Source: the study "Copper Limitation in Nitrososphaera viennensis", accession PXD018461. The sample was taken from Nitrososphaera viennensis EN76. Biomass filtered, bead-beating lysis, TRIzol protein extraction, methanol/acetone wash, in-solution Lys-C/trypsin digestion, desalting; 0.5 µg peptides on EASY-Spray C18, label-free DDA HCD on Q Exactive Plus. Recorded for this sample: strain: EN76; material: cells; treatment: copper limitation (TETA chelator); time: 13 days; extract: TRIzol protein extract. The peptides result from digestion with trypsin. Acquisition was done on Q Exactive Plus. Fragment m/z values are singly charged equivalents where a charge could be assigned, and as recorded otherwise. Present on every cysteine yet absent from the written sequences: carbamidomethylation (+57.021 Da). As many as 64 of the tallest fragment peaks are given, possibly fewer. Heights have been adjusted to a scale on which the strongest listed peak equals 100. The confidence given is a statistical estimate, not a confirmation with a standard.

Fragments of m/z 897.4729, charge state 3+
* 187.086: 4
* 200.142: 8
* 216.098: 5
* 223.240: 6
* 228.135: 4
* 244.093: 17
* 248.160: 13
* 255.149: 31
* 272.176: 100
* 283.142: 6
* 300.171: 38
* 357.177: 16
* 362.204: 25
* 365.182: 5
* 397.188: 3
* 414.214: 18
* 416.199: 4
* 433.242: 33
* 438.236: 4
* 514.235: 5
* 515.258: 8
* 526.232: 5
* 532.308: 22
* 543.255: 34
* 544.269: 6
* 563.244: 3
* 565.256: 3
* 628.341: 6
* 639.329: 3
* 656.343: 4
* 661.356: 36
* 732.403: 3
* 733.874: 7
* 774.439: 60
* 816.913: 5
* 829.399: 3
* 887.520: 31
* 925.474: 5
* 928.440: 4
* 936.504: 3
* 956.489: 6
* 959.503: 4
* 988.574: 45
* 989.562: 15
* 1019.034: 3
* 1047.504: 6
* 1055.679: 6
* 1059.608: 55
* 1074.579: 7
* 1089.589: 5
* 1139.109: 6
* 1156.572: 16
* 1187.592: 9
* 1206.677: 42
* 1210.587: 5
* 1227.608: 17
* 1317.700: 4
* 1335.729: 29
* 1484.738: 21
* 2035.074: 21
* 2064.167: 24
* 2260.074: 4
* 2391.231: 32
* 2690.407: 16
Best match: WLNEIGKDEAAKEFATLIEVANTK
Probability: 99%
PTMs: none | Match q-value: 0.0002 | Protein match: Putative chlorite dismutase (NVIE_029620, A0A060HQ41) | Protein positions: 42-65 | Species: Nitrososphaera viennensis | Residues the ladder does not order: W1-L2, G6-K7, E9-A10, T23-K24
Ions assigned:
200.142 int AK
216.098 int NT
228.135 int LN
244.093 int NE
248.160 y2
272.176 a2
300.171 b2
357.177 int LNE
362.204 y3
397.188 b3-NH3
414.214 b3
433.242 y4
526.232 b4-NH3
532.308 y5
543.255 b4
656.343 b5
661.356 y6
732.403 y13++
733.874 b13-H2O++
774.439 y7
887.520 y8
925.474 y17++
956.489 b8
988.574 y9
1059.608 y10
1074.579 y20++
1139.109 y21++
1156.572 b10
1187.592 y22-NH3++
1206.677 y11
1210.587 b11-NH3
1227.608 b11
1317.700 y12-H2O
1335.729 y12
1484.738 b13
2035.074 y19
2391.231 y22
2690.407 parent